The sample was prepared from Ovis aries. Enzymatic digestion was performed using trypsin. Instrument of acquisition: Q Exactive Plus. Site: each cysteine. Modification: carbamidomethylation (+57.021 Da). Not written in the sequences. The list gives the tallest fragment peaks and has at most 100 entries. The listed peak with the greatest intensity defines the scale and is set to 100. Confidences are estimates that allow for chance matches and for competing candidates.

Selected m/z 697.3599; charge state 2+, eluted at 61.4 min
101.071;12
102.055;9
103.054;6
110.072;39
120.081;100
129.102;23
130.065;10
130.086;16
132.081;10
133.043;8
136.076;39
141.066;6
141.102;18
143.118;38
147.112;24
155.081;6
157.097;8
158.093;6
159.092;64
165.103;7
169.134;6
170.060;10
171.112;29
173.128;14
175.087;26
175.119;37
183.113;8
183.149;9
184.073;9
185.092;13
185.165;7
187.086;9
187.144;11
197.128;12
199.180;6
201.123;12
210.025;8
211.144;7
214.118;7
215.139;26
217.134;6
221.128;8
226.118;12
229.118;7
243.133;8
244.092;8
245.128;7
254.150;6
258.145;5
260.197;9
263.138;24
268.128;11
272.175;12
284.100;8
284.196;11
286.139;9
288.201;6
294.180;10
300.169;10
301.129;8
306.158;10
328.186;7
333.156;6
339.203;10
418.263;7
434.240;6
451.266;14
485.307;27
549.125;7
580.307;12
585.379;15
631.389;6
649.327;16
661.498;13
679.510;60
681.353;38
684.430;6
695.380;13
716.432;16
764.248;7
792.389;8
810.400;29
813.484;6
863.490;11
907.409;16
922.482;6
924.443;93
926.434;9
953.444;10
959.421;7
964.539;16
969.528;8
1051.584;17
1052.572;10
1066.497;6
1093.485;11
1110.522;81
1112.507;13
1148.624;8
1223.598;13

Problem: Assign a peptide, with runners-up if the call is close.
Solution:
  GIIWNETEYLR [0.99]

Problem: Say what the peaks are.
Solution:
  102.055 E immonium
  136.076 Y immonium
  143.118 a2
  158.093 y1-NH3
  159.092 W immonium
  171.112 b2
  175.119 y1
  284.196 b3
  288.201 y2
  434.240 y3-NH3
  451.266 y3
  580.307 y4
  681.353 y5
  792.389 y6-H2O
  810.400 y6
  907.409 y7-NH3
  924.443 y7
  926.434 b8-NH3
  1093.485 y8-NH3
  1110.522 y8
  1223.598 y9

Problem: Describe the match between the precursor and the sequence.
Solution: m/z calculated: 697.3592. Resulting error: +1.1 ppm.

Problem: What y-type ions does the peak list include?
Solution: y1, y2, y3, y4, y5, y6, y7, y8 and y9.

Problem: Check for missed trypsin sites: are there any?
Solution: It has none.